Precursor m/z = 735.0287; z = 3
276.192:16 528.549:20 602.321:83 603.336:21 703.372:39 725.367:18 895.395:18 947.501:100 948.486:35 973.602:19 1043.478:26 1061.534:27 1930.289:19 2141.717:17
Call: NAGDKEISGGNVNPFTPGVSSR
Conf.: 60%
Fragment annotation:
602.321,y6
703.372,y7
947.501,y9
1043.478,b11
1061.534,y10

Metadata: The sample was obtained from Mus musculus. Proteins were digested with trypsin. MS/MS on Orbitrap Exploris 480, fragmentation by HCD.